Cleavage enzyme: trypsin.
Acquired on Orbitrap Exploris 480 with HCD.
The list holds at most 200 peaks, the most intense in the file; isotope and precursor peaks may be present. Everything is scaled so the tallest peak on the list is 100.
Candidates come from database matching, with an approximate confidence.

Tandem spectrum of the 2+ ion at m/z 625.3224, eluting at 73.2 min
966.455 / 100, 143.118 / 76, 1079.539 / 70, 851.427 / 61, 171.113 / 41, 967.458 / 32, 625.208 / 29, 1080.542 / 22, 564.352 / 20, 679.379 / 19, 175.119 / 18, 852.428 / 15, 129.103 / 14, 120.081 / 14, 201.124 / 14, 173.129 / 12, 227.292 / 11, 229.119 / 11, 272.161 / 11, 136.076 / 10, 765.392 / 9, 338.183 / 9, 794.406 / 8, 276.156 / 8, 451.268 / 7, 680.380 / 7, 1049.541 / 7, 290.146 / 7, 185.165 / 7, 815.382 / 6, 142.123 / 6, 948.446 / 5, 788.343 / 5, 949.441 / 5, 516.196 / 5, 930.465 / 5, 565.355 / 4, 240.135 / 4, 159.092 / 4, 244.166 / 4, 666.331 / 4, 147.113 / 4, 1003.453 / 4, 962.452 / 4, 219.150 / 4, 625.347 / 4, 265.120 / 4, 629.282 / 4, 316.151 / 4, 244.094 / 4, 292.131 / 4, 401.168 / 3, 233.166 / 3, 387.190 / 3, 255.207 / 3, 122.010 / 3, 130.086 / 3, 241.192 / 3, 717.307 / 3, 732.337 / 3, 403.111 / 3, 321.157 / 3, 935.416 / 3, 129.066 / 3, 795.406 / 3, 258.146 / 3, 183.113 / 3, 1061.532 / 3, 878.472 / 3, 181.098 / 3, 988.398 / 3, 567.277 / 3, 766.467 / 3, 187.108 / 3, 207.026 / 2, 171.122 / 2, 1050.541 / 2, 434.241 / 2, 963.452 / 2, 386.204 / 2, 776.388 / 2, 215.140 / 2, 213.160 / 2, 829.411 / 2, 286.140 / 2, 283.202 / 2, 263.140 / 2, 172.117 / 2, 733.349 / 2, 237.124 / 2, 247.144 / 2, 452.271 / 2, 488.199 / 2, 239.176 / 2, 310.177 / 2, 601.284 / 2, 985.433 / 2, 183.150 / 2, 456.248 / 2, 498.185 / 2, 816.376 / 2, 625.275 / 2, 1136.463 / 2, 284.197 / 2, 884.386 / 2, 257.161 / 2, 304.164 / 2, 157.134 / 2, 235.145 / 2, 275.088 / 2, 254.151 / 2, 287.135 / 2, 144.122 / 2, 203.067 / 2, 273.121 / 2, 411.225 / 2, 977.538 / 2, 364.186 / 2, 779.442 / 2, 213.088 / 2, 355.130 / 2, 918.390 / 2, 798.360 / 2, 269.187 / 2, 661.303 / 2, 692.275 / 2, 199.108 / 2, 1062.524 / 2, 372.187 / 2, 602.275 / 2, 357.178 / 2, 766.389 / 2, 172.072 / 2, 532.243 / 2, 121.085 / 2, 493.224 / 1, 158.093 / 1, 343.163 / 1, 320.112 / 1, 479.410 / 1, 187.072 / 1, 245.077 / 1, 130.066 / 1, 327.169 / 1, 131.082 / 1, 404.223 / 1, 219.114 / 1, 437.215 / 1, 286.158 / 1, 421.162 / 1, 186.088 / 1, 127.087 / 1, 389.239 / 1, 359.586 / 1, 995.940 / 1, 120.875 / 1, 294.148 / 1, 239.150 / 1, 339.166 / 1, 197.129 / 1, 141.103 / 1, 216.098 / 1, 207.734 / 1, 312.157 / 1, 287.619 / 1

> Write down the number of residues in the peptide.
11 amino acid residues.

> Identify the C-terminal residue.
It is arginine (R).

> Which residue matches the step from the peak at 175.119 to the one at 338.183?
Gap 163.064: tyrosine (Y), residue mass 163.063.

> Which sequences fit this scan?
- AVIDGDDIIYR, 0.99

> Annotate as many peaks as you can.
175.119 → y1+
338.183 → y2+
451.268 → y3+
564.352 → y4+
679.379 → y5+
794.406 → y6+
851.427 → y7+
966.455 → y8+
1079.539 → y9+
171.113 → b2+
284.197 → b3+
456.248 → b5+
158.093 → y1-NH3+
321.157 → y2-NH3+
434.241 → y3-NH3+
776.388 → y6-H2O+
948.446 → y8-H2O+
1061.532 → y9-H2O+
143.118 → a2+
185.165 → internal-VI-CO
201.124 → internal-ID-CO
213.160 → internal-VI
229.119 → internal-ID
286.140 → internal-IDG
401.168 → internal-IDGD
403.111 → internal-DGDD
136.076 → immonium Y
144.122 → a2+ M+1
172.117 → b2+ M+1
452.271 → y3+ M+1
565.355 → y4+ M+1
680.380 → y5+ M+1
795.406 → y6+ M+1
852.428 → y7+ M+1
949.441 → y8-H2O+ M+1
967.458 → y8+ M+1
1080.542 → y9+ M+1